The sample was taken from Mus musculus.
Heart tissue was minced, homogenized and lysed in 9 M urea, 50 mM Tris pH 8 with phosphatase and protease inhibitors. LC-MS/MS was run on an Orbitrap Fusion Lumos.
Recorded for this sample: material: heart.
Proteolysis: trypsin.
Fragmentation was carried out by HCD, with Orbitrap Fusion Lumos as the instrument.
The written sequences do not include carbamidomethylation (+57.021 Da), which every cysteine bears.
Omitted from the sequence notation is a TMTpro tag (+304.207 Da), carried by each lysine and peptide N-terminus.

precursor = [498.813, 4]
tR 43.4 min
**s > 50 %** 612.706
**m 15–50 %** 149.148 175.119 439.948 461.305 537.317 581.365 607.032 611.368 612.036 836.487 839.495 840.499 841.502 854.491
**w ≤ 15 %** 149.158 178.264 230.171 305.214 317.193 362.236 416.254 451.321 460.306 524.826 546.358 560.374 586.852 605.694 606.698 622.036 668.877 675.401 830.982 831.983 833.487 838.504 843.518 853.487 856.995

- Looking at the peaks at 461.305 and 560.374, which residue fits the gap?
  That is a gap of 99.069, so it matches valine (V) (residue mass 99.068).

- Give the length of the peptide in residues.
  It has 12 residues.

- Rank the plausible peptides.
  - GVVDRLEVVNKR (prob. 0.99)

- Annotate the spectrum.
  175.119: y1, 305.214: cleaved tag, 362.236: b1, 416.254: b5 2+, 439.948: y8 3+, 460.306: y5 2+, 461.305: b2, 524.826: y6 2+, 537.317: b7 2+, 560.374: b3, 581.365: y7 2+, 586.852: b8 2+, 675.401: b4

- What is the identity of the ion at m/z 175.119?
  m/z: 175.119 | Ion: y1 | Description: the last residue (R), charge 1+

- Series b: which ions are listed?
  b1, b2, b3, b4, b5, b7 and b8.